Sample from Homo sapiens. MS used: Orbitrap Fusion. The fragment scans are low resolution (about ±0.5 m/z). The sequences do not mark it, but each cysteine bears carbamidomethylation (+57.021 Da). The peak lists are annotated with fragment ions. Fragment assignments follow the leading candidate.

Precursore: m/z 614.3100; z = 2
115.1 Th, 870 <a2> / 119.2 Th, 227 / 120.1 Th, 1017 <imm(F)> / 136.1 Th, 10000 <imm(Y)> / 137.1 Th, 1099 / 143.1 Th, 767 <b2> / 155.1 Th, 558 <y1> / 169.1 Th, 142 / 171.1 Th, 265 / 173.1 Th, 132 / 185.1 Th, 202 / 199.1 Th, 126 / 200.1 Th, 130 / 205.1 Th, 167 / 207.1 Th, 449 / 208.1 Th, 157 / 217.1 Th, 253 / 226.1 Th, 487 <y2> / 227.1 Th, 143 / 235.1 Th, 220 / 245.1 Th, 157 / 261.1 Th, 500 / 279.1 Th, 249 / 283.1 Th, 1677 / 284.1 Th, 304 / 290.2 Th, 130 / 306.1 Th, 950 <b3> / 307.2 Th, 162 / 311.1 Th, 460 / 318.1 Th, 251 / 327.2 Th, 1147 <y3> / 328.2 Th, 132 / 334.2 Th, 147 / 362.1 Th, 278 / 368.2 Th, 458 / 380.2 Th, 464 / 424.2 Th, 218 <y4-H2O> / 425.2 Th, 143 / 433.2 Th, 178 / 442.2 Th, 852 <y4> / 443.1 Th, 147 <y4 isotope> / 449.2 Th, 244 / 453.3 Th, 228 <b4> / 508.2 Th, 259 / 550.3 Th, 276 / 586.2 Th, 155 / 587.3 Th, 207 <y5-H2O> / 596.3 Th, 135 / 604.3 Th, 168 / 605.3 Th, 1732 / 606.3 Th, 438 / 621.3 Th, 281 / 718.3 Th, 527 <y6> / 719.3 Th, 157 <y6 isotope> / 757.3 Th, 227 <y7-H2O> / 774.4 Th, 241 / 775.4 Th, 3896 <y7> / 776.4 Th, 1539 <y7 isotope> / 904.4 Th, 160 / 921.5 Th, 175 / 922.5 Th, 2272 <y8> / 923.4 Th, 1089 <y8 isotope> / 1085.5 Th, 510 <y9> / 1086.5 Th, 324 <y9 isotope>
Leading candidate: AAYFGIYDTAK(+8.01) (prob. 99%)
PTMs: a heavy SILAC label on K11
Molecular formula: C52[13C]6H82N10[15N]2O17
Mass error: -0.7 ppm
Source protein: ADP/ATP translocase 2 (SLC25A5, P05141)
Position in protein: 189-199
Species: Homo sapiens
Observed mass: 1226.605 Da
Order taken from the database: I6-Y7